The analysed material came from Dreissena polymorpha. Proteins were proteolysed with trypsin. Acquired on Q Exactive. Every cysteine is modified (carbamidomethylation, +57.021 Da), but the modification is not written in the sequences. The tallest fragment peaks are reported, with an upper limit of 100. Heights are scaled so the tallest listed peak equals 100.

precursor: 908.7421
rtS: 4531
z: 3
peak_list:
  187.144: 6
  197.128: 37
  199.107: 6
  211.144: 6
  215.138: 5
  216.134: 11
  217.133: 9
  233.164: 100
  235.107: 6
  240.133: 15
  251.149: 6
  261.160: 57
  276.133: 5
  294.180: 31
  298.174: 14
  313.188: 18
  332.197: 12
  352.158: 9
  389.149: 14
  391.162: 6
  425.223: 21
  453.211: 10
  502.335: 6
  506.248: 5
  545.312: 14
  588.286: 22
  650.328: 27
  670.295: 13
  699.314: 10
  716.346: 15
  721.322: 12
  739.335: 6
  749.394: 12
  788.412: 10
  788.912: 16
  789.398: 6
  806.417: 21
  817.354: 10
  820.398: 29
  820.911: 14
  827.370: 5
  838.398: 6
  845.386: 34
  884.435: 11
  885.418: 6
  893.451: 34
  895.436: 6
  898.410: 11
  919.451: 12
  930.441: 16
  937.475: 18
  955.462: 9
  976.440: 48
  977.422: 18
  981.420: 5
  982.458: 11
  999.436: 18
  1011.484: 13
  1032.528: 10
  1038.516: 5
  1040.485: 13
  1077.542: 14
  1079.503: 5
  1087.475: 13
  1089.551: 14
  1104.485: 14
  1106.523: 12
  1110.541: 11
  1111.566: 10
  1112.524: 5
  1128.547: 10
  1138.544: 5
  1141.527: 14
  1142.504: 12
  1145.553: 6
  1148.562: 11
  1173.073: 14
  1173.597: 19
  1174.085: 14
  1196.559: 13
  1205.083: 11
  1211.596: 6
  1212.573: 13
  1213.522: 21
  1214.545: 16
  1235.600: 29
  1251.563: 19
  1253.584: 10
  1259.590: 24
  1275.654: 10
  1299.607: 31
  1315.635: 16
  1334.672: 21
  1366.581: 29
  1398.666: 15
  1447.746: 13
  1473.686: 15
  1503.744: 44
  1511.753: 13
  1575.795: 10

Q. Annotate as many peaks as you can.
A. y2 (294.180), y3 (425.223), y4 (588.286), y5 (716.346), y6 (845.386), y7 (976.440), y8 (1104.485), y9 (1251.563), y10 (1366.581), b2 (261.160), b3 (332.197), b7 (817.354), b8 (930.441), b11 (1145.553), b12 (1259.590), b14 (1473.686), y5-NH3 (699.314), y6-H2O (827.370), y8-NH3 (1087.475), a2 (233.164), internal-QME (389.149), internal-DFQ (391.162)

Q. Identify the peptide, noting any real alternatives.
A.
- FLACSTHLGGTNVDFQMEQYMFK - probable
Probable co-eluting peptide: LTTPTYGDLNHLVSATM[Oxidation]SGVTTCLR (3+, m/z 908.78): b2 (215.138), y5 (650.328), y6 (749.394), y7 (806.417), y8 (893.451), y9 (1040.485), y11 (1212.573), y12 (1299.607), y13 (1398.666), y14 (1511.753)